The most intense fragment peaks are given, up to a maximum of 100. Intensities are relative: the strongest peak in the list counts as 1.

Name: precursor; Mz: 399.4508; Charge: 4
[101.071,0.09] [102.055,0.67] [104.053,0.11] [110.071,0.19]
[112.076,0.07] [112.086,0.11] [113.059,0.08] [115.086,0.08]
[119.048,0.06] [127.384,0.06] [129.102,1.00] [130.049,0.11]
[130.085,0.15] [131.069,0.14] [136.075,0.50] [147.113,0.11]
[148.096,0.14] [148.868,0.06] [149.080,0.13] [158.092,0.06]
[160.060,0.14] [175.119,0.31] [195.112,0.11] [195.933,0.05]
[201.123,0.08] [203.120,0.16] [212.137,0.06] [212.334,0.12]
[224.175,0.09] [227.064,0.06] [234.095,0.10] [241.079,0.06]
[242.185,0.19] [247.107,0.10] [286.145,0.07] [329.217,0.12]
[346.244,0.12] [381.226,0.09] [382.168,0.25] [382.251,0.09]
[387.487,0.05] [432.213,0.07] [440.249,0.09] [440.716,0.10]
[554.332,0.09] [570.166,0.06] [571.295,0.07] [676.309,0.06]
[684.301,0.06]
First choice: KLSQEEYERQER (good)
Modifications: none | Precursor mass error: -0.4 ppm | Share of listed intensity explained: 37% | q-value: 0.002 | Protein match: Transport and Golgi organization protein 1 homolog (MIA3, Q5JRA6) | Organism: Homo sapiens | Stretches of unproven order: K1-L2, Q4-E6, Y7-R9, Q10-E11
Peak annotations: 101.071 -> imm Q | 102.055 -> imm E | 112.086 -> imm R-NH3 | 136.075 -> imm Y | 158.092 -> y1-NH3 | 175.119 -> y1 | 224.175 -> b2-H2O | 242.185 -> b2 | 286.145 -> y2-H2O | 329.217 -> b3 | 432.213 -> y3 | 440.249 -> b4-NH3 | 440.716 -> y6(2+) | 571.295 -> y4-NH3

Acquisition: The sample analysed here came from Homo sapiens. Experimental condition: material: cultured cells incubated with human plasma; treatment: human plasma and biotin (TurboID proximity labeling); extract: streptavidin pull-down of biotinylated proteins. Proteins were proteolysed with trypsin. Measured on Q Exactive (HCD).